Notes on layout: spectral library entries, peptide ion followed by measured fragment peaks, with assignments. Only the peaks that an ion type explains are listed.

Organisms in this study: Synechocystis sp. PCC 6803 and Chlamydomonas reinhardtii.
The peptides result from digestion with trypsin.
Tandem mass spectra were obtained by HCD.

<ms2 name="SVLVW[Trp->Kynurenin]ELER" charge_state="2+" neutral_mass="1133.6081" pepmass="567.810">
<ms2>
<pt mz="159.113" intensity="100.00" annotation="a2"/>
<pt mz="175.118" intensity="19.69" annotation="y1"/>
<pt mz="185.165" intensity="21.63" annotation="int(VL-CO)"/>
<pt mz="187.107" intensity="65.23" annotation="b2"/>
<pt mz="213.160" intensity="10.60" annotation="int(VL)"/>
<pt mz="300.191" intensity="34.03" annotation="b3"/>
<pt mz="417.245" intensity="12.08" annotation="y3"/>
<pt mz="546.287" intensity="16.92" annotation="y4"/>
<pt mz="719.335" intensity="27.29" annotation="y5-NH3"/>
<pt mz="736.360" intensity="97.22" annotation="y5"/>
<pt mz="835.429" intensity="94.14" annotation="y6"/>
<pt mz="948.509" intensity="84.38" annotation="y7"/>
</ms2>
</ms2>
ID confidence: 0.90